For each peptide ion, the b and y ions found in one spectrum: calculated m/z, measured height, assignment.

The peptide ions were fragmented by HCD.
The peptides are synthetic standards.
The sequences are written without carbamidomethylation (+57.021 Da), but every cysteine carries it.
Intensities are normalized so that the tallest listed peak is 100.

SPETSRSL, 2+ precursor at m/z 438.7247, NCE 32
692.357 : 100 = y(6)+
563.315 : 80 = y(5)+
395.209 : 61 = y(7)++
185.092 : 29 = b(2)+
462.267 : 20 = y(4)+
789.410 : 7 = y(7)+
314.135 : 6 = b(3)+
375.235 : 5 = y(3)+

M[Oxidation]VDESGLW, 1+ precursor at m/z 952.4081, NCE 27
491.181 : 100 = b(4)+
362.138 : 96 = b(3)+
748.318 : 95 = b(7)+
635.234 : 85 = b(6)+
247.111 : 84 = b(2)+
578.213 : 47 = b(5)+
205.097 : 22 = y(1)+
318.181 : 13 = y(2)+
462.235 : 13 = y(4)+
591.277 : 9 = y(5)+
706.304 : 9 = y(6)+
375.203 : 5 = y(3)+
805.373 : 2 = y(7)+

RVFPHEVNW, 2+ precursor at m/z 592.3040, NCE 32
383.703 : 100 = b(6)++
319.182 : 41 = b(5)++
490.259 : 32 = b(8)++
766.399 : 32 = b(6)+
433.238 : 28 = b(7)++
637.357 : 24 = b(5)+
403.245 : 21 = b(3)+
319.140 : 16 = y(2)+
865.468 : 15 = b(7)+
500.298 : 10 = b(4)+
205.097 : 7 = y(1)+
979.511 : 7 = b(8)+
781.363 : 4 = y(6)+
256.177 : 2 = b(2)+
684.310 : 2 = y(5)+
418.208 : 1 = y(3)+

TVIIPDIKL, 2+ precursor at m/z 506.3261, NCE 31
585.361 : 100 = y(5)+
201.123 : 75 = b(2)+
811.529 : 58 = y(7)+
314.207 : 38 = b(3)+
698.445 : 28 = y(6)+
373.281 : 21 = y(3)+
260.197 : 17 = y(2)+
293.184 : 7 = y(5)++
427.292 : 3 = b(4)+
488.308 : 3 = y(4)+
524.344 : 1 = b(5)+

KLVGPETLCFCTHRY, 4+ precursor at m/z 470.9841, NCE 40
398.276 : 100 = b(4)+
736.320 : 71 = y(5)+
576.289 : 53 = y(4)+
182.081 : 48 = y(1)+
883.388 : 48 = y(6)+
522.213 : 38 = y(7)++
338.182 : 35 = y(2)+
475.241 : 35 = y(3)+
1043.419 : 29 = y(7)+
624.372 : 16 = b(6)+
341.255 : 14 = b(3)+
442.198 : 12 = y(6)++
725.419 : 12 = b(7)+
368.663 : 11 = y(5)++
242.186 : 9 = b(2)+
495.329 : 9 = b(5)+
578.755 : 7 = y(8)++
238.124 : 3 = y(3)++
386.172 : 3 = y(8)+++
629.279 : 3 = y(9)++
288.648 : 2 = y(4)++

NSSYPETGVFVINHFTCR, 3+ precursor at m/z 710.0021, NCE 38
202.082 : 100 = b(2)+
1193.588 : 94 = y(9)+
947.452 : 81 = y(7)+
834.368 : 80 = y(6)+
1046.520 : 60 = y(8)+
720.325 : 43 = y(5)+
583.266 : 41 = y(4)+
175.119 : 33 = y(1)+
436.197 : 25 = y(3)+
1450.726 : 23 = y(12)+
1349.678 : 20 = y(11)+
289.114 : 18 = b(3)+
725.867 : 17 = y(12)++
597.298 : 13 = y(9)++
838.914 : 13 = y(14)++
1292.657 : 12 = y(10)+
335.150 : 10 = y(2)+
360.666 : 10 = y(5)++
523.764 : 5 = y(8)++
675.343 : 5 = y(11)++
474.229 : 4 = y(7)++
1294.631 : 3 = b(12)+

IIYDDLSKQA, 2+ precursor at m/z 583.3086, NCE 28
939.442 : 100 = y(8)+
227.175 : 43 = b(2)+
776.378 : 20 = y(7)+
346.208 : 12 = y(3)+
661.352 : 12 = y(6)+
433.241 : 10 = y(4)+
1052.526 : 7 = y(9)+
218.114 : 6 = y(2)+
390.239 : 4 = b(3)+
470.225 : 4 = y(8)++
546.325 : 4 = y(5)+
620.293 : 3 = b(5)+
820.409 : 3 = b(7)+
948.504 : 3 = b(8)+

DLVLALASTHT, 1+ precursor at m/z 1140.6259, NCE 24
696.429 : 100 = b(7)+
1021.568 : 97 = b(10)+
445.204 : 74 = y(4)+
516.241 : 64 = y(5)+
512.308 : 56 = b(5)+
625.392 : 56 = b(6)+
629.325 : 42 = y(6)+
257.124 : 31 = y(2)+
700.362 : 31 = y(7)+
783.461 : 28 = b(8)+
358.172 : 25 = y(3)+
813.446 : 23 = y(8)+
1025.599 : 18 = y(10)+
441.271 : 14 = b(4)+
328.187 : 11 = b(3)+
884.509 : 11 = b(9)+
912.515 : 10 = y(9)+

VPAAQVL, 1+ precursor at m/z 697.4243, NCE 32
467.261 : 100 = b(5)+
566.330 : 32 = b(6)+
339.203 : 24 = b(4)+
598.356 : 20 = y(6)+
197.128 : 18 = b(2)+
268.166 : 18 = b(3)+
132.102 : 7 = y(1)+
359.229 : 6 = y(3)+
231.170 : 4 = y(2)+

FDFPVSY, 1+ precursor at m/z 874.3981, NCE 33
465.234 : 100 = y(4)+
263.103 : 51 = b(2)+
269.113 : 50 = y(2)+
507.224 : 44 = b(4)+
410.171 : 33 = b(3)+
612.303 : 25 = y(5)+
368.182 : 10 = y(3)+
182.081 : 7 = y(1)+
606.292 : 5 = b(5)+
693.324 : 3 = b(6)+

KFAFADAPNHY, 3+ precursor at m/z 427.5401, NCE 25
530.236 : 100 = y(4)+
680.340 : 91 = b(6)+
265.622 : 62 = y(4)++
494.276 : 41 = b(4)+
565.313 : 25 = b(5)+
319.140 : 20 = y(2)+
433.183 : 19 = y(3)+
601.273 : 17 = y(5)+
716.300 : 15 = y(6)+
301.140 : 10 = y(5)++
347.208 : 10 = b(3)+
751.377 : 10 = b(7)+
182.081 : 7 = y(1)+
340.674 : 7 = b(6)++
283.160 : 4 = b(5)++
276.171 : 3 = b(2)+
787.337 : 2 = y(7)+
376.192 : 1 = b(7)++

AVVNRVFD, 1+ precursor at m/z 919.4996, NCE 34
540.325 : 100 = b(5)+
786.462 : 98 = b(7)+
639.394 : 44 = b(6)+
270.181 : 29 = b(3)+
171.113 : 26 = b(2)+
650.326 : 17 = y(5)+
384.224 : 13 = b(4)+
536.283 : 11 = y(4)+
749.394 : 10 = y(6)+
281.113 : 9 = y(2)+

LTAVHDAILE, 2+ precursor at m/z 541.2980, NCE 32
708.367 : 100 = b(7)+
821.452 : 91 = b(8)+
148.060 : 76 = y(1)+
261.145 : 56 = y(2)+
637.330 : 20 = b(6)+
215.139 : 17 = b(2)+
867.457 : 16 = y(8)+
934.536 : 12 = b(9)+
522.303 : 9 = b(5)+
354.687 : 7 = b(7)++
286.176 : 5 = b(3)+
697.352 : 5 = y(6)+
319.169 : 2 = b(6)++
385.245 : 2 = b(4)+
445.266 : 1 = y(4)+

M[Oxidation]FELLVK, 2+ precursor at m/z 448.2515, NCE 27
601.392 : 100 = y(5)+
147.113 : 94 = y(1)+
472.349 : 55 = y(4)+
748.460 : 55 = y(6)+
246.181 : 51 = y(2)+
359.265 : 30 = y(3)+
295.111 : 24 = b(2)+
424.154 : 22 = b(3)+
537.238 : 15 = b(4)+
650.322 : 12 = b(5)+